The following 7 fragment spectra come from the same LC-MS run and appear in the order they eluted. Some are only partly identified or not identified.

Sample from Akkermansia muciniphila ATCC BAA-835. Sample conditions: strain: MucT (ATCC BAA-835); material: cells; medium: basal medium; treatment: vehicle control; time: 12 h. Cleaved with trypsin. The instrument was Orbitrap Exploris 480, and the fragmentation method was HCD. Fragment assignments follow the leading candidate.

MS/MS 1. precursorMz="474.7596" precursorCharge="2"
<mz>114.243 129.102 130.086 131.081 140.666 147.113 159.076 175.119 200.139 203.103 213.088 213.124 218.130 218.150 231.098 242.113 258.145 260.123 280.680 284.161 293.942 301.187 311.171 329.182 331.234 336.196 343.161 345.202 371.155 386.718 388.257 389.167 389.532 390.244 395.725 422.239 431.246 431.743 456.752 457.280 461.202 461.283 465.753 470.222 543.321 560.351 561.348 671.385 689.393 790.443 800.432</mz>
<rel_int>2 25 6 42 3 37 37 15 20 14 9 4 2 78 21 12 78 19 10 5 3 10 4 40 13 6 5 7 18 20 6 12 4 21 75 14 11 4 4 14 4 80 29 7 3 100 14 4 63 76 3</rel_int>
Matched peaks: 175.12 y1 +R, 390.24 y3 +SK, 461.28 y4 +A, 560.35 y5 +V, 280.68 y5²⁺, 689.39 y6 +E, 345.20 y6²⁺, 790.44 y7 +T, 395.73 y7²⁺, 431.25 y8²⁺ +A, 159.08 b2 +SA, 260.12 b3 +T, 389.17 b4 +E, 543.32 y5-NH3, 671.39 y6-H2O, 336.20 y6-H2O²⁺, 386.72 y7-H2O²⁺, 422.24 y8-H2O²⁺, 242.11 b3-H2O, 371.16 b4-H2O, 470.22 b5-H2O, 131.08 a2, 465.75 precursor-H2O²⁺, 203.10 internal-TE-CO, 213.09 internal-TE-H2O, 231.10 internal-TE, 258.15 internal-VAS
Candidate peptides:
  SATEVASKR, firm

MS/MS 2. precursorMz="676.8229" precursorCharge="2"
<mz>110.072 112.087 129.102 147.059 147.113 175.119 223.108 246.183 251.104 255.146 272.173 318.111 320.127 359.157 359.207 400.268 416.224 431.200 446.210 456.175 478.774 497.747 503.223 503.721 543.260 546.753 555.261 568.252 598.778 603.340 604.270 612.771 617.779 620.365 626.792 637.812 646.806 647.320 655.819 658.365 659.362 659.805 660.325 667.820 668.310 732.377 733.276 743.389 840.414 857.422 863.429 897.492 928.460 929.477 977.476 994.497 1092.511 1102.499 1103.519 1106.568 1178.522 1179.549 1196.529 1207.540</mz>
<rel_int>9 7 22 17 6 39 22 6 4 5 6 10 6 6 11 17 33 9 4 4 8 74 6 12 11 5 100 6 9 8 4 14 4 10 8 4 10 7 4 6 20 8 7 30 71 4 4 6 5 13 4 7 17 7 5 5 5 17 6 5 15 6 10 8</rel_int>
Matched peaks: 175.12 y1 +R, 620.37 y5, 994.50 y8 +NME, 497.75 y8²⁺, 555.26 y9²⁺ +D, 612.77 y10²⁺ +D, 359.16 b3 +KDD, 733.28 b6 +NME, 1178.52 b10, 603.34 y5-NH3, 732.38 y6-NH3, 863.43 y7-NH3, 977.48 y8-NH3, 546.75 y9-NH3²⁺, 604.27 y10-NH3²⁺, 456.18 b4-NH3, 667.82 precursor-H2O²⁺, 668.31 precursor-NH3²⁺, 112.09 immonium R-NH3
Candidate peptides:
  KDDNMEAFARR, firm

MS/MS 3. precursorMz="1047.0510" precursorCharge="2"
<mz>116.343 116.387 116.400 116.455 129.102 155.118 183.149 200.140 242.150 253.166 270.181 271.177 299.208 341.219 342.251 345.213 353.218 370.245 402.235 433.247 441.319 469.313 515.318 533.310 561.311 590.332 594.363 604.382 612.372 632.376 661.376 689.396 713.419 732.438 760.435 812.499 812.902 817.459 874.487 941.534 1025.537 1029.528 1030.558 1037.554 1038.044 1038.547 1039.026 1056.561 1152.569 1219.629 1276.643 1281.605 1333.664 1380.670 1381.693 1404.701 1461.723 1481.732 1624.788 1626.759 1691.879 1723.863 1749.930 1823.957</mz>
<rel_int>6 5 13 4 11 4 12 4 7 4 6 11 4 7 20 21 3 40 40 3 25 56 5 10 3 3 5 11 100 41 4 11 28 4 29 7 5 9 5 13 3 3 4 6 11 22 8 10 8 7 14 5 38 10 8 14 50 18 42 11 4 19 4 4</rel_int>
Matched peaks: 345.21 y3 +PTK, 402.24 y4 +G, 515.32 y5 +L, 612.37 y6 +P, 713.42 y7 +T, 941.53 y9 +EV, 1056.56 y10 +D, 1219.63 y11 +Y, 1276.64 y12 +G, 1333.66 y13 +G, 1404.70 y14 +A, 1461.72 y15 +G, 1624.79 y16 +Y, 812.90 y16²⁺, 1723.86 y17 +V, 200.14 b2 +KA, 271.18 b3 +A, 370.25 b4 +V, 469.31 b5 +V, 632.38 b6 +Y, 689.40 b7 +G, 760.44 b8 +A, 817.46 b9 +G, 874.49 b10 +G, 1152.57 b12 +YD, 1281.61 b13 +E, 1380.67 b14 +V, 1481.73 b15 +T, 1691.88 b17 +PL, 129.10 y1-H2O, 594.36 y6-H2O, 253.17 b3-H2O, 353.22 b4-NH3, 342.25 a4, 441.32 a5, 604.38 a6, 732.44 a8, 1038.04 precursor-H2O²⁺, 1038.55 precursor-NH3²⁺, 242.15 internal-AAV, 270.18 internal-AVV, 341.22 internal-AAVV, 433.25 internal-AVVY
Candidate peptides:
  KAAVVYGAGGYDEVTPLGPTK, firm

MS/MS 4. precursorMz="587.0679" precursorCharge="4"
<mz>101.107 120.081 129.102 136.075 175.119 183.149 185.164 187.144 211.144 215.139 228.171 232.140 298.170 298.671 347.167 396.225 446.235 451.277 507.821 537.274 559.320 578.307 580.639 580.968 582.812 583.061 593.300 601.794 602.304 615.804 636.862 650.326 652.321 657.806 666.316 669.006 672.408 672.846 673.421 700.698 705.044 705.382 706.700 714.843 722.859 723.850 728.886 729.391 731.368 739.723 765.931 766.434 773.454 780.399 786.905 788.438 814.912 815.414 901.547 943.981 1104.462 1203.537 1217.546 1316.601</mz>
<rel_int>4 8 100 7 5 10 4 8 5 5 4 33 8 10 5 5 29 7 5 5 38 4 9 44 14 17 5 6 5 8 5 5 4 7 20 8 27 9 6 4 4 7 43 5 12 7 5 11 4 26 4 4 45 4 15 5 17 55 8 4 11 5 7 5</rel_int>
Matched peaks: 175.12 y1 +R, 232.14 y2 +G, 347.17 y3 +D, 446.24 y4 +V, 559.32 y5 +I, 672.41 y6 +L, 773.45 y7 +T, 901.55 y8 +K, 451.28 y8²⁺, 507.82 y9²⁺ +L, 636.86 y11²⁺ +EE, 669.01 y18³⁺, 706.70 y19³⁺ +I, 739.72 y20³⁺ +V, 228.17 b2 +KV, 537.27 b10²⁺, 601.79 b11²⁺ +E, 666.32 b12²⁺ +E, 722.86 b13²⁺ +L, 786.91 b14²⁺ +K, 705.38 b19³⁺, 211.14 b2-NH3, 657.81 b12-NH3²⁺, 101.11 a1, 582.81 precursor-NH3⁴⁺, 187.14 internal-TL-CO, 215.14 internal-TL, 583.06 precursor-NH3⁴⁺ iso1
Candidate peptides:
  KVISGRDMADEELKTLIVDGR, firm

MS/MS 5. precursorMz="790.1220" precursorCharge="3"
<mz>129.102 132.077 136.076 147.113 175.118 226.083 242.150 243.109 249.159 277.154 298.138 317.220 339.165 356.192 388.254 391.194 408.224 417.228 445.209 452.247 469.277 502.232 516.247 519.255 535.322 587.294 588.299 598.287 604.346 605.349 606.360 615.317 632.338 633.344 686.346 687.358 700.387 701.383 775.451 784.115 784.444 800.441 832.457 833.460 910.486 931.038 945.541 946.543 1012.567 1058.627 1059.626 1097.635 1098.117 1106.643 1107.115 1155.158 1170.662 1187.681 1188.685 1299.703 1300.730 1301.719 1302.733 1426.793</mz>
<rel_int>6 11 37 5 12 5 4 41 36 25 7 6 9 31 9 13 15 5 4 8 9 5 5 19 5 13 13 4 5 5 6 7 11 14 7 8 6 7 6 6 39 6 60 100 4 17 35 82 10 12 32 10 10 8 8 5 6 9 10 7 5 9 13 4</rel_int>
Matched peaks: 175.12 y1 +R, 1106.64 y19²⁺, 931.04 b16²⁺, 1012.57 b17²⁺ +Y, 1097.64 b19²⁺ +VA, 1299.70 y11-NH3, 1098.12 y19-NH3²⁺, 784.12 precursor-H2O³⁺, 784.44 precursor-NH3³⁺, 136.08 immonium Y
Candidate peptides:
  RITLNLQNVPLREALEYVAR, tentative
Looks chimeric with: YLNQILPEAFAAVK, charge 2, m/z 788.94; its peaks: 147.11 y1, 277.15 b2, 317.22 y3, 388.25 y4, 519.26 b4, 535.32 y5, 606.36 y6, 632.34 b5, 832.46 y8, 945.54 y9, 1058.63 y10, 1300.73 y12

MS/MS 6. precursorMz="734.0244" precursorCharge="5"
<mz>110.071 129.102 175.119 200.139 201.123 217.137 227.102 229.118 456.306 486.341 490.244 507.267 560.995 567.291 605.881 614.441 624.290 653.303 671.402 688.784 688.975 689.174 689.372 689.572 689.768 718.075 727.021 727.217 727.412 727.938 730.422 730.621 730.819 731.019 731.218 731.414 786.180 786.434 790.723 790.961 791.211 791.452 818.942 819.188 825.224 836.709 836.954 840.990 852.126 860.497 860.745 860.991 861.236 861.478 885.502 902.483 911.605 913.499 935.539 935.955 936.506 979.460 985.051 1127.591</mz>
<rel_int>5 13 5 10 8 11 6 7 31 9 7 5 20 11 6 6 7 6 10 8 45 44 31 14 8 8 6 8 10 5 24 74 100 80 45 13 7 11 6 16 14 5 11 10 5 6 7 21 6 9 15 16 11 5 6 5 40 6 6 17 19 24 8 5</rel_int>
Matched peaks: 175.12 y1 +R, 486.34 y4 +LVV, 614.44 y5 +K, 911.61 y8 +PSL, 456.31 y8²⁺, 605.88 y11²⁺ +DAL, 671.40 y12²⁺ +M, 727.94 y13²⁺ +I, 840.99 y15²⁺ +PE, 561.00 y15³⁺, 507.27 b5, 490.24 b5-NH3, 985.05 b19-NH3²⁺, 200.14 a2, 730.42 precursor-H2O⁵⁺, 730.62 precursor-NH3⁵⁺, 110.07 immonium H, 730.82 precursor-NH3⁵⁺ iso1, 731.02 precursor-NH3⁵⁺ iso2, 731.22 precursor-NH3⁵⁺ iso3
Candidate peptides:
  QVAAHPDAVALIVRSEKVTPEIMDALPSLKLVVR, good

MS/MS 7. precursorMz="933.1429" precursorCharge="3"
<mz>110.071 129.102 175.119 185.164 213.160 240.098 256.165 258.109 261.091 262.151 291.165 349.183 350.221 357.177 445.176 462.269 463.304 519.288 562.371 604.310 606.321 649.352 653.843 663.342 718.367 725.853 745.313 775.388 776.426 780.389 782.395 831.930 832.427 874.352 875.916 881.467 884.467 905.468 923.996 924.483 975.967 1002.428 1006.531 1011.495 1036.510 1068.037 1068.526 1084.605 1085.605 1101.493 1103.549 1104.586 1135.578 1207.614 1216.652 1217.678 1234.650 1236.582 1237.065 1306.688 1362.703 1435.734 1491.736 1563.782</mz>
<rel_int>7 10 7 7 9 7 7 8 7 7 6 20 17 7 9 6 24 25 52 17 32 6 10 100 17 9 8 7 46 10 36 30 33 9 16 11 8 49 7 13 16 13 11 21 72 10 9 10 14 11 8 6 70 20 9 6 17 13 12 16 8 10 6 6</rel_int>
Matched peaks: 175.12 y1 +R, 262.15 y2 +S, 349.18 y3 +S, 462.27 y4 +L, 519.29 y5 +G, 606.32 y6 +S, 663.34 y7 +G, 776.43 y8 +L, 905.47 y9 +E, 1036.51 y10 +M, 1135.58 y11 +V, 1234.65 y12 +V, 1362.70 y13 +Q, 1491.74 y14 +E, 213.16 b2 +IV, 350.22 b3 +H, 463.30 b4 +L, 562.37 b5 +V, 1006.53 b9, 1207.61 b12 +SGG, 604.31 b12²⁺, 1306.69 b13 +V, 653.84 b13²⁺, 1435.73 b14 +E, 718.37 b14²⁺, 1563.78 b15 +Q, 782.40 b15²⁺, 831.93 b16²⁺ +V, 881.47 b17²⁺ +V, 185.16 a2, 240.10 internal-EQ-H2O, 258.11 internal-EQ, 261.09 internal-ME, 357.18 internal-VEQ, 445.18 internal-PSME, 110.07 immonium H, 832.43 b16²⁺ iso1
Candidate peptides:
  IVHLVPSMESGGVEQVVMELGSGLSSR, firm